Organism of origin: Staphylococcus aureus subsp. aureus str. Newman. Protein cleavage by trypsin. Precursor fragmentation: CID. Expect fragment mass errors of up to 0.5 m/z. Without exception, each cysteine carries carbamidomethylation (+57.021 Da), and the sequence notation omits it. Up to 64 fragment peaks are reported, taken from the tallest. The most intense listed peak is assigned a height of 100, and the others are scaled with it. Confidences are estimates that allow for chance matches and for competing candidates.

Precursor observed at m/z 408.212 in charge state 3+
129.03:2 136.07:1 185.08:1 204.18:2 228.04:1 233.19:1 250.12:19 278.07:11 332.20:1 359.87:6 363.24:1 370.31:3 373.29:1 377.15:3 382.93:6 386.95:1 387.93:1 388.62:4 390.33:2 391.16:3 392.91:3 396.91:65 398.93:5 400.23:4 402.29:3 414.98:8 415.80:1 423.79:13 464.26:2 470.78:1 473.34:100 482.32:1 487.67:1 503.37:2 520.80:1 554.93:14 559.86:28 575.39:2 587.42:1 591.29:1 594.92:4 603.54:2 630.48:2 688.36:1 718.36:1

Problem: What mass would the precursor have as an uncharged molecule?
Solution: From (m/z − 1.00728) × 3 we get 1221.614 Da.

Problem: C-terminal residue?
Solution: It is lysine (K).

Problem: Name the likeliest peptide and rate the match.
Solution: NYVQSHSFIK
Confidence: confident

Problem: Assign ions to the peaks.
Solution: 359.87: y6^2, 423.79: y7^2, 473.34: y8^2, 554.93: y9^2, 370.31: y9^3, 278.07: b2, 377.15: b3, 129.03: y1-H2O, 250.12: a2, 402.29: p-H2O^3